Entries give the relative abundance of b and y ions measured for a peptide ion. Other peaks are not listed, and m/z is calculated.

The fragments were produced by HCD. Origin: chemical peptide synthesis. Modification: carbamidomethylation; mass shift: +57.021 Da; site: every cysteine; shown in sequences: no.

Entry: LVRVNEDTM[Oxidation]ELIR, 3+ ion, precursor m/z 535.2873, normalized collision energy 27
175.119 Th, 28 "y1" | 213.160 Th, 10 "b2" | 288.203 Th, 28 "y2" | 291.690 Th, 4 "b5 2+" | 339.186 Th, 17 "y5 2+" |
356.211 Th, 10 "b6 2+" | 369.261 Th, 10 "b3" | 389.710 Th, 28 "y6 2+" | 401.287 Th, 39 "y3" | 413.725 Th, 22 "b7 2+" |
447.223 Th, 4 "y7 2+" | 464.248 Th, 19 "b8 2+" | 468.329 Th, 7 "b4" | 511.745 Th, 1 "y8 2+" | 530.330 Th, 100 "y4" |
537.766 Th, 7 "b9 2+" | 568.766 Th, 1 "y9 2+" | 582.372 Th, 21 "b5" | 602.287 Th, 9 "b10 2+" | 658.829 Th, 2 "b11 2+" |
677.365 Th, 54 "y5" | 696.351 Th, 27 "y11 2+" | 711.415 Th, 21 "b6" | 745.885 Th, 15 "y12 2+" | 778.413 Th, 26 "y6" |
826.442 Th, 49 "b7" | 893.440 Th, 11 "y7" | 927.489 Th, 19 "b8" | 1022.482 Th, 1 "y8" | 1074.525 Th, 2 "b9" |
1203.567 Th, 3 "b10" | 1316.651 Th, 1 "b11"

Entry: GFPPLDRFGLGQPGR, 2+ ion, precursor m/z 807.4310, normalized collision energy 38
175.119 Th, 66 "y1" | 205.097 Th, 13 "b2" | 302.150 Th, 4 "b3" | 329.193 Th, 54 "y3" | 457.252 Th, 4 "y4" |
494.278 Th, 100 "y9 2+" | 514.273 Th, 21 "y5" | 551.791 Th, 4 "y10 2+" | 627.357 Th, 15 "y6" | 656.860 Th, 5 "y12 2+" |
684.379 Th, 37 "y7" | 705.386 Th, 56 "y13 2+" | 783.415 Th, 10 "b7" | 831.447 Th, 40 "y8" | 1157.610 Th, 11 "b11" |
1285.669 Th, 10 "b12"

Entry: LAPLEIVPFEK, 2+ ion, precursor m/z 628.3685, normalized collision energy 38
147.113 Th, 23 "y1" | 185.128 Th, 19 "b2" | 276.155 Th, 17 "y2" | 282.181 Th, 9 "b3" | 423.224 Th, 8 "y3" |
520.277 Th, 100 "y4" | 536.308 Th, 11 "y9 2+" | 619.345 Th, 14 "y5" | 732.429 Th, 11 "y6" | 861.472 Th, 27 "y7" |
974.556 Th, 16 "y8" | 1071.609 Th, 4 "y9"

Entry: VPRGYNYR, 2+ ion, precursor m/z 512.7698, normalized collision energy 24
175.119 Th, 100 "y1" | 338.182 Th, 14 "y2" | 353.230 Th, 41 "b3" | 414.709 Th, 65 "y6 2+" | 463.236 Th, 44 "y7 2+" |
672.310 Th, 76 "y5" | 687.357 Th, 33 "b6" | 850.421 Th, 84 "b7"

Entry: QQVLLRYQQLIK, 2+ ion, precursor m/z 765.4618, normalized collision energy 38
147.113 Th, 100 "y1" | 257.124 Th, 67 "b2" | 260.197 Th, 57 "y2" | 356.193 Th, 28 "b3" | 373.281 Th, 16 "y3" |
451.266 Th, 21 "b7 2+" | 469.277 Th, 9 "b4" | 501.340 Th, 8 "y4" | 515.296 Th, 19 "b8 2+" | 579.325 Th, 11 "b9 2+" |
582.361 Th, 2 "b5" | 629.398 Th, 2 "y5" | 692.409 Th, 2 "b11 2+" | 701.432 Th, 2 "y11 2+" | 738.462 Th, 14 "b6" |
792.461 Th, 6 "y6" | 901.525 Th, 43 "b7" | 948.562 Th, 17 "y7" | 1029.584 Th, 45 "b8" | 1061.647 Th, 24 "y8" |
1157.643 Th, 54 "b9" | 1174.731 Th, 45 "y9" | 1270.727 Th, 33 "b10" | 1273.799 Th, 50 "y10" | 1383.811 Th, 8 "b11" |
1401.858 Th, 10 "y11"

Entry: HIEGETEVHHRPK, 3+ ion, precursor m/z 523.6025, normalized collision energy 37
147.113 Th, 5 "y1" | 244.166 Th, 24 "y2" | 251.150 Th, 52 "b2" | 269.166 Th, 9 "y4 2+" | 337.696 Th, 41 "y5 2+" |
380.193 Th, 8 "b3" | 387.230 Th, 12 "y6 2+" | 400.267 Th, 35 "y3" | 437.214 Th, 5 "b4" | 451.751 Th, 4 "y7 2+" |
502.275 Th, 12 "y8 2+" | 516.741 Th, 3 "b9 2+" | 537.326 Th, 100 "y4" | 566.257 Th, 18 "b5" | 566.797 Th, 4 "y9 2+" |
595.307 Th, 17 "y10 2+" | 659.829 Th, 51 "y11 2+" | 663.321 Th, 5 "b11 2+" | 667.305 Th, 12 "b6" | 674.385 Th, 71 "y5" |
716.371 Th, 29 "y12 2+" | 773.453 Th, 20 "y6" | 796.347 Th, 30 "b7" | 895.416 Th, 18 "b8" | 902.495 Th, 12 "y7" |
1003.543 Th, 12 "y8" | 1032.474 Th, 4 "b9" | 1189.607 Th, 11 "y10" | 1318.650 Th, 3 "y11"

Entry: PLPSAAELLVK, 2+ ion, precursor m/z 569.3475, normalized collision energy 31
147.113 Th, 6 "y1" | 211.144 Th, 35 "b2" | 246.181 Th, 2 "y2" | 359.265 Th, 2 "y3" | 464.279 Th, 100 "y9 2+" |
472.349 Th, 2 "y4" | 520.821 Th, 5 "y10 2+" | 601.392 Th, 2 "y5" | 672.429 Th, 3 "y6" | 743.466 Th, 7 "y7" |
779.430 Th, 1 "b8" | 830.498 Th, 13 "y8" | 927.551 Th, 74 "y9" | 1040.635 Th, 2 "y10"

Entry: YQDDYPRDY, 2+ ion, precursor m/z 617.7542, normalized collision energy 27
182.081 Th, 1 "y1" | 275.635 Th, 1 "y4 2+" | 292.129 Th, 39 "b2" | 297.108 Th, 1 "y2" | 357.166 Th, 1 "y5 2+" |
407.156 Th, 7 "b3" | 453.209 Th, 4 "y3" | 469.704 Th, 1 "b7 2+" | 522.183 Th, 7 "b4" | 527.217 Th, 20 "b8 2+" |
536.223 Th, 7 "y8 2+" | 550.262 Th, 49 "y4" | 685.246 Th, 2 "b5" | 713.325 Th, 33 "y5" | 828.352 Th, 21 "y6" |
938.400 Th, 1 "b7" | 943.379 Th, 100 "y7" | 1053.427 Th, 2 "b8" | 1071.438 Th, 10 "y8"

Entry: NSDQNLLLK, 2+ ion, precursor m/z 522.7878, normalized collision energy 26
147.113 Th, 40 "y1" | 202.082 Th, 45 "b2" | 260.197 Th, 36 "y2" | 317.109 Th, 8 "b3" | 364.737 Th, 5 "y6 2+" |
373.281 Th, 25 "y3" | 422.250 Th, 3 "y7 2+" | 445.168 Th, 3 "b4" | 465.766 Th, 17 "y8 2+" | 486.365 Th, 10 "y4" |
559.211 Th, 3 "b5" | 600.408 Th, 27 "y5" | 672.295 Th, 6 "b6" | 728.466 Th, 39 "y6" | 785.379 Th, 5 "b7" |
843.493 Th, 100 "y7" | 898.463 Th, 3 "b8" | 930.525 Th, 30 "y8"